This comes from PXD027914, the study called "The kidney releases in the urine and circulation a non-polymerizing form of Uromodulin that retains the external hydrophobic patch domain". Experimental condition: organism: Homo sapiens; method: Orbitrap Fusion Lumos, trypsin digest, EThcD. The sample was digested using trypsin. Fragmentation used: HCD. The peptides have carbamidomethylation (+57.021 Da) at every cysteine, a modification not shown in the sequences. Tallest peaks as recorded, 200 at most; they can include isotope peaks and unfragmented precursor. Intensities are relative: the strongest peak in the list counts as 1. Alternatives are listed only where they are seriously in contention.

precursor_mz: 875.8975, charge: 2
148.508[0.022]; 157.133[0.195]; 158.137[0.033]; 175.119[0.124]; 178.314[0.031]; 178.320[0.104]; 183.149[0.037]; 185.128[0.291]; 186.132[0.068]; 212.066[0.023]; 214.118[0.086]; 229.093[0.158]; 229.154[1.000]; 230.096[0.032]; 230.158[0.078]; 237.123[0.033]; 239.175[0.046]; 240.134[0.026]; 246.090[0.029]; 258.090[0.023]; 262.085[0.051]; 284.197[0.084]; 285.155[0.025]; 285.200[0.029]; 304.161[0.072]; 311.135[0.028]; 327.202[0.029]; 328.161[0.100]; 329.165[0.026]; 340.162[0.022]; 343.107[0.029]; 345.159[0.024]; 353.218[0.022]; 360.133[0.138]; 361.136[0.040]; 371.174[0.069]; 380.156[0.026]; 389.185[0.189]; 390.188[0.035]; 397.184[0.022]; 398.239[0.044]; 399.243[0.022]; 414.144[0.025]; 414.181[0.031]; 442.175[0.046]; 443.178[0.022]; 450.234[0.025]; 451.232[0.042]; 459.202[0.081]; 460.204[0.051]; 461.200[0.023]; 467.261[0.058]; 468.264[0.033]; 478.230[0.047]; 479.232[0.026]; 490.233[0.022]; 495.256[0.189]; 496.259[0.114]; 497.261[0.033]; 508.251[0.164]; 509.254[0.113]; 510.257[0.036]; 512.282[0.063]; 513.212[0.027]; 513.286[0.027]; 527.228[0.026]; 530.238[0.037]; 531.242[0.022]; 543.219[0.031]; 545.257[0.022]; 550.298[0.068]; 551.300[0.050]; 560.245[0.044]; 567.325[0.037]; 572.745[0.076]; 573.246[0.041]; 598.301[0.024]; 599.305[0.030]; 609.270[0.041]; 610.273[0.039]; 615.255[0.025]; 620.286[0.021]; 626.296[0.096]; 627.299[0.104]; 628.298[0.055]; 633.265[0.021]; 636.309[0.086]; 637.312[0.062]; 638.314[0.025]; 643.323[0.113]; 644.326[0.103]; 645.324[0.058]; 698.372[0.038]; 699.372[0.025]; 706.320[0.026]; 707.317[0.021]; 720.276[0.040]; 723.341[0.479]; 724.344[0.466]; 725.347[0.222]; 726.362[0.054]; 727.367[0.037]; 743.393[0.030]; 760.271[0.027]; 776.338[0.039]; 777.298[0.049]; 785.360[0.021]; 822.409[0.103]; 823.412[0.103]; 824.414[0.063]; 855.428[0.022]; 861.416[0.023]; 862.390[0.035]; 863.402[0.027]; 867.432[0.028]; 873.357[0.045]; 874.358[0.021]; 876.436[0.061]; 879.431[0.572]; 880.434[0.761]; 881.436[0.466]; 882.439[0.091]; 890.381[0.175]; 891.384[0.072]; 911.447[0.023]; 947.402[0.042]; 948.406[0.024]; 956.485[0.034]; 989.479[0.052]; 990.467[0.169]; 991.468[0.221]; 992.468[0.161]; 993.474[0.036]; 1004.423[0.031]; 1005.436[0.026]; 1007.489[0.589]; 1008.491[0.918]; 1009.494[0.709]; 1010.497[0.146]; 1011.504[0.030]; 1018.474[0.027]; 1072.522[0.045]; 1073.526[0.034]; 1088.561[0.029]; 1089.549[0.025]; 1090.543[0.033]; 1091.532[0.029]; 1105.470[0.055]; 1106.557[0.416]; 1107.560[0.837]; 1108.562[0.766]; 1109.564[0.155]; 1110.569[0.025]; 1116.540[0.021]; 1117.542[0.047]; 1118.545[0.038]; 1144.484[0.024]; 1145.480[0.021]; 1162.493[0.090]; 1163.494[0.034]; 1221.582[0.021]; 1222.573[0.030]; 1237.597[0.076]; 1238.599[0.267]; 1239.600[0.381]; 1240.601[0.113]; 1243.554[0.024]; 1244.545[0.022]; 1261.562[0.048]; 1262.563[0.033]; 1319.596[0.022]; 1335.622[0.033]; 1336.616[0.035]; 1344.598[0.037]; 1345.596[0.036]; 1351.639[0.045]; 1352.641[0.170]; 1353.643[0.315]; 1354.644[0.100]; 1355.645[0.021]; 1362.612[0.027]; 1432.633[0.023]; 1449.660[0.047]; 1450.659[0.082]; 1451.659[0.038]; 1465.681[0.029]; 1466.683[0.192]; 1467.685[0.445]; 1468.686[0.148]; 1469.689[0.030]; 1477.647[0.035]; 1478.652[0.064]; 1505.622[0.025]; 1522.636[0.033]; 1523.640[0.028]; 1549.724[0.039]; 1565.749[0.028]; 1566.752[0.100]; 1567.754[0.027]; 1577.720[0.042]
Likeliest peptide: NPQGYCGIGGTGVTCPI [99%]
PTMs: only the fixed ones
Calculated mass: 1749.7814 Da
Precursor mass error: -0.6 ppm
Intensity explained: 14%
Bond coverage: 13 of 16
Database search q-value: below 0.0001
Precursor neutral mass: 1749.780 Da
Stretches of unproven order: N1-Q3, P16-I17
Assigned peaks: 229.15 y2, 230.16 y2 M+1, 340.16 b3, 371.17 y3-H2O, 380.16 b4-NH3, 389.19 y3, 390.19 y3 M+1, 397.18 b4, 490.23 y4, 543.22 b5-NH3, 560.25 b5, 720.28 b6, 760.27 b7-NH3, 777.30 b7, 861.42 y9, 862.39 a8, 873.36 b8-NH3, 874.36 b8-NH3 M+1, 890.38 b8, 891.38 b8 M+1, 947.40 b9, 948.41 b9 M+1, 956.49 y10-H2O, 1004.42 b10, 1105.47 b11, 1144.48 b12-H2O, 1145.48 b12-H2O M+1, 1162.49 b12, 1163.49 b12 M+1, 1243.55 b13-H2O, 1261.56 b13, 1262.56 b13 M+1, 1344.60 b14-H2O, 1345.60 b14-H2O M+1, 1362.61 b14, 1505.62 b15-NH3, 1522.64 b15, 1523.64 b15 M+1
Apparently also in the isolation window: ALVNNMVQGVSQGFER (2+, m/z 874.94): 175.12 y1, 185.13 b2, 284.20 b3, 304.16 y2, 398.24 b4, 451.23 y3, 508.25 y4, 512.28 b5, 636.31 y5, 643.32 b6, 723.34 y6, 822.41 y7, 879.43 y8, 1007.49 y9, 1106.56 y10, 1237.60 y11, 1351.64 y12, 1465.68 y13